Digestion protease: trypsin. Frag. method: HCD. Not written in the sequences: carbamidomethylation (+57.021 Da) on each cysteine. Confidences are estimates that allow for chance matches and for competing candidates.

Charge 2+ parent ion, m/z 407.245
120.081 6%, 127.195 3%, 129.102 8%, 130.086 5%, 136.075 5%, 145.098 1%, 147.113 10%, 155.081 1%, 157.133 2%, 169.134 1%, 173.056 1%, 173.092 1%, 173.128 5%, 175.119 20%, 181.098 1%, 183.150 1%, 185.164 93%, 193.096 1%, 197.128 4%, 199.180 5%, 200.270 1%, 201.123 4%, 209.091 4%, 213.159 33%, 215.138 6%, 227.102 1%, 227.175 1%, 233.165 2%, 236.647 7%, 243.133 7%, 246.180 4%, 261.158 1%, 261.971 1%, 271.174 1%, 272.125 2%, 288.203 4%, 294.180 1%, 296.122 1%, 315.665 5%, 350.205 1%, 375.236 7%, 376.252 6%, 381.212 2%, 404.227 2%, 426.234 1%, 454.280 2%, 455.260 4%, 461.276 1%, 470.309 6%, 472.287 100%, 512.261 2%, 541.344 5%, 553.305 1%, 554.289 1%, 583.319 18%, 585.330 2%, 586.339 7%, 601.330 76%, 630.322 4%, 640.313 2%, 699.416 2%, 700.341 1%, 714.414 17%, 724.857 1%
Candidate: VIEPSLR, 99%
Modified residues: none
Elemental formula: C36H64N10O11
Intensity explained: 77%
Bond coverage: 6 of 6
Neutral mass: 812.475 Da
Explained peaks:
m/z 173.128: internal SL-CO
m/z 175.119: y1
m/z 185.164: a2
m/z 201.123: internal SL
m/z 209.091: internal EP-H2O
m/z 213.159: b2
m/z 215.138: internal IE-CO
m/z 227.102: internal EP
m/z 236.647: y4^2
m/z 243.133: internal IE
m/z 271.174: y2-NH3
m/z 288.203: y2
m/z 375.236: y3
m/z 454.280: y4-H2O
m/z 455.260: y4-NH3
m/z 472.287: y4
m/z 583.319: y5-H2O
m/z 601.330: y5
m/z 714.414: y6